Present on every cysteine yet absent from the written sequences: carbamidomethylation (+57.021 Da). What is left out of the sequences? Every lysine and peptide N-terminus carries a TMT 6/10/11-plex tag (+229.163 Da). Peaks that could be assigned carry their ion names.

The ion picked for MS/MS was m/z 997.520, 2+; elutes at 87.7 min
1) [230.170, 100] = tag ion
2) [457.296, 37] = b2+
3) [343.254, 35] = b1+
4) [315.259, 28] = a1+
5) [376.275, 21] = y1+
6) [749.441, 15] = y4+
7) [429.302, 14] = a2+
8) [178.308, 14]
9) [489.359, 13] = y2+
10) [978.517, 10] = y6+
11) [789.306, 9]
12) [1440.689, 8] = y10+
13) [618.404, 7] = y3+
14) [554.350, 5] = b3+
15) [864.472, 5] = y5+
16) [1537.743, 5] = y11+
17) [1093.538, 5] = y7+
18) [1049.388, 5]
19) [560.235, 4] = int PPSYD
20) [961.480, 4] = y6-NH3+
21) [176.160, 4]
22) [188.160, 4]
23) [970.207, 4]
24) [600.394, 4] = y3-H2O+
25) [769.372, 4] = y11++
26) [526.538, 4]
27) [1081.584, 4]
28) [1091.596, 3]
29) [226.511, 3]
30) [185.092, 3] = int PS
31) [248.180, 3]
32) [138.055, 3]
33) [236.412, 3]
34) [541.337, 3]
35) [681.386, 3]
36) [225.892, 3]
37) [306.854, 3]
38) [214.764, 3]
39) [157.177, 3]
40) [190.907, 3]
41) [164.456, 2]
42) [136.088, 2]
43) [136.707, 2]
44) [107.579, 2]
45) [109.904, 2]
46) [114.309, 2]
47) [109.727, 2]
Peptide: LNPPSYDNDMELK
Conf.: 99%
Lower-ranked matches: -
Calculated monoisotopic mass: 1993.0232 Da | Backbone bonds with an ion: 10 of 12 | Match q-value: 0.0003 | Source protein: Lactase/phlorizin hydrolase (Lct, F8VPT3) | Residues: 1224-1236 | Neutral mass: 1993.025 Da

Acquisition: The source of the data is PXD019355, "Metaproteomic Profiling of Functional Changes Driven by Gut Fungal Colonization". In terms of species, the sample is from Mus musculus. Experimental condition: material: jejunal tissue. The sample was digested using trypsin. The instrument in this experiment was Orbitrap Fusion Lumos; ions were fragmented by HCD.